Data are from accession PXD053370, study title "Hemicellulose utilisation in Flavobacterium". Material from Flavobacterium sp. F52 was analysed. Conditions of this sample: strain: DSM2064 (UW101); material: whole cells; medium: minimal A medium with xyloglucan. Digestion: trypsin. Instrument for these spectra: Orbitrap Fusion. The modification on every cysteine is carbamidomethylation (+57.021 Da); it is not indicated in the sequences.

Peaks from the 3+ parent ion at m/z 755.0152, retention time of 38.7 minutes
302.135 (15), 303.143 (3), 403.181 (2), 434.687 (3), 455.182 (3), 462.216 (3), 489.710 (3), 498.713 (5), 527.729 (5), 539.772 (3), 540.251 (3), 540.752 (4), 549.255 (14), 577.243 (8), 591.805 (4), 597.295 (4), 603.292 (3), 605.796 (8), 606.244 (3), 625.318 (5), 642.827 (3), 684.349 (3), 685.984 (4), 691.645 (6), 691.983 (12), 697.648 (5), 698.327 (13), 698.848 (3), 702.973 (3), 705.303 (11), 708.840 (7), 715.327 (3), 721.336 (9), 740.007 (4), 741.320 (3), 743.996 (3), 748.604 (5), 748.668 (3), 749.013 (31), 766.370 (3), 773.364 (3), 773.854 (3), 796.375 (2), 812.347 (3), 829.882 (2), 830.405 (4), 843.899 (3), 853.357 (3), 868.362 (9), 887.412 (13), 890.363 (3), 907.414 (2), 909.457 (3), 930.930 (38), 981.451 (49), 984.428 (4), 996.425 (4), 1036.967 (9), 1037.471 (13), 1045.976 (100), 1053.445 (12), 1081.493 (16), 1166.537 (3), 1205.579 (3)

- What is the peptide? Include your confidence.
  {"TAETSDLEHLLGQYQDDEAK": "firm"}

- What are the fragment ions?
  302.135: b3, 403.181: b4, 434.687: y7++, 462.216: y4, 489.710: y8-H2O++, 498.713: y8++, 540.251: b10-H2O++, 549.255: b10++, 577.243: y5, 605.796: b11++, 697.648: y18+++, 698.327: b13++, 705.303: y6, 708.840: y12++, 721.336: y19+++, 749.013: p-H2O+++, 773.364: y13++, 843.899: b15++, 868.362: y7, 887.412: y15++, 930.930: y16++, 981.451: y17++, 984.428: b9, 996.425: y8, 1036.967: y18-H2O++, 1037.471: y18-NH3++, 1045.976: y18++, 1053.445: y9, 1081.493: y19++, 1166.537: y10